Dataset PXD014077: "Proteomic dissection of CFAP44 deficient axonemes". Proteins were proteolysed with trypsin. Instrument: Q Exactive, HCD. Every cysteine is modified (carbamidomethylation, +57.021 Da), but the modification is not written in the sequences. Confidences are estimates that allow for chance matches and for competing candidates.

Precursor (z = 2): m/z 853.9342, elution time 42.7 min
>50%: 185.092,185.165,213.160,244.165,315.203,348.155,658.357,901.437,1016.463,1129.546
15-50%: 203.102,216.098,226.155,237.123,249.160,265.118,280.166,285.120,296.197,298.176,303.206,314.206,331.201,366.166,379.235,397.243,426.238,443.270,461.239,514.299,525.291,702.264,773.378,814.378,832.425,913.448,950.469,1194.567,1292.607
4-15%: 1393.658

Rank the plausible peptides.
VLTTYLDGADGSAQAPK [confident]

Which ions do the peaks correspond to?
244.165 y2, 315.203 y3, 514.299 y5, 658.357 y7, 773.378 y8, 901.437 y10, 1016.463 y11, 1129.546 y12, 1292.607 y13, 1393.658 y14, 213.160 b2, 314.206 b3, 226.155 y2-H2O, 298.176 y3-NH3, 426.238 y4-NH3, 296.197 b3-H2O, 397.243 b4-H2O, 185.165 a2, 185.092 int. TT-H2O, 203.102 int. TT, 216.098 int. GSA, 237.123 int. TY-CO, 265.118 int. TY, 348.155 int. TTY-H2O, 366.166 int. TTY

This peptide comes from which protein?
Uncharacterized protein (LMXM_33_0560, E9B4M5), residues 386 to 402.

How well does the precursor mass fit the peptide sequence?
Calculation gives m/z 853.9334, hence an error of +0.9 ppm.